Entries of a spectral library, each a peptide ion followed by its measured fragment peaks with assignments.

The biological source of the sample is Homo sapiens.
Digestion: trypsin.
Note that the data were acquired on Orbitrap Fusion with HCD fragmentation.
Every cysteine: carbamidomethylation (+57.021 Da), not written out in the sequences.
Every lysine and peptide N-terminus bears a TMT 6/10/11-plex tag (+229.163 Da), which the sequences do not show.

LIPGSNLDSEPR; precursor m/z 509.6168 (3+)
120.081 3
140.081 5
155.081 9 int(PG)
158.092 5 y1-NH3
175.119 17 y1
183.112 4
200.139 4
224.102 3
226.282 6
230.170 31 tag ion
255.145 26 y2-NH3
261.155 5
270.145 3
272.171 73 y2
315.258 15 a1
331.217 6
343.253 58 b1
356.155 6 int(PGSN)
376.274 7
428.341 14 a2
438.266 4
444.301 5
455.335 3
456.337 100 b2
488.245 41 y4
557.384 11
603.271 39 y5
610.410 20 b4
669.442 6
670.466 6
679.434 8 b5-H2O
697.442 9 b5
716.355 10 y6
783.488 4 a6
811.485 15 b6
861.563 4
862.551 6
863.565 3
889.619 11
957.423 3 y9-NH3
Assignment confidence: 99%